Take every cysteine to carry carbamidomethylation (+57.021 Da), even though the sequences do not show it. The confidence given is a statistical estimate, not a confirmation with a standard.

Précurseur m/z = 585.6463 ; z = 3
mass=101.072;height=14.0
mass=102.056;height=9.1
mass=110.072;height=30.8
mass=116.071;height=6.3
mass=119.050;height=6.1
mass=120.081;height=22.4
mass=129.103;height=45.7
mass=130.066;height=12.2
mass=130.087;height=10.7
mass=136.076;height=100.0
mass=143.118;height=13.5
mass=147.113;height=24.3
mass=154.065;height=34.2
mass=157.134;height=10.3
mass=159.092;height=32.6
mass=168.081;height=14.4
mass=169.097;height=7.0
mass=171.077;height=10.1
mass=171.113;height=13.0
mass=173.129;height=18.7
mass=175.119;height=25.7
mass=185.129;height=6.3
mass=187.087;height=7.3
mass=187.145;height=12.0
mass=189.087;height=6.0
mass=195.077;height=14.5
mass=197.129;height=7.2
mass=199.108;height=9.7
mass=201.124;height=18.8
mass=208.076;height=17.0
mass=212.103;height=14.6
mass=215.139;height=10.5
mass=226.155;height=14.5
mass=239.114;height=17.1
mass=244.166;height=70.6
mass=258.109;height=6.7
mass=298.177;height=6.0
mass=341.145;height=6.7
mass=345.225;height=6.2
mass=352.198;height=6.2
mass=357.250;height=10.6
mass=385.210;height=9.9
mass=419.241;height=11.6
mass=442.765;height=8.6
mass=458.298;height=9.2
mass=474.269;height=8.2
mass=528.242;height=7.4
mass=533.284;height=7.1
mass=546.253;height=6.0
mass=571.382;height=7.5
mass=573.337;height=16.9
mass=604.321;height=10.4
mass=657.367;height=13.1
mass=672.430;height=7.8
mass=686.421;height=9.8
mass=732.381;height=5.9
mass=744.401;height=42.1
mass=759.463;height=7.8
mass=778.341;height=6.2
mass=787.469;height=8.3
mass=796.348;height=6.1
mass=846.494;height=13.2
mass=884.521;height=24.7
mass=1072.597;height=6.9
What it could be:
#1 SKDNTYSLSSTLTLPK: near certain
Molecular formula: C76H127N19O28
Matched intensity: 36%
Bonds covered: 10 of 15
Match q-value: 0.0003
Cleavage: one end was not made by the enzyme
Order not shown by the fragments: S1-T5, Y6-S7
Fragment matches: [(147.113, "y1+"), (244.166, "y2+"), (357.250, "y3+"), (458.298, "y4+"), (571.382, "y5+"), (672.430, "y6+"), (759.463, "y7+"), (846.494, "y8+"), (546.253, "b5+"), (796.348, "b7+"), (129.103, "y1-H2O+"), (130.087, "y1-NH3+"), (226.155, "y2-H2O+"), (199.108, "b2-NH3+"), (528.242, "b5-H2O+"), (778.341, "b7-H2O+"), (136.076, "imm(Y)")]

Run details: The specimen is from Equus caballus. Conditions of this sample: material: synovial fluid; extract: native (no depletion). The proteins had been digested by trypsin. Instrument | Q Exactive.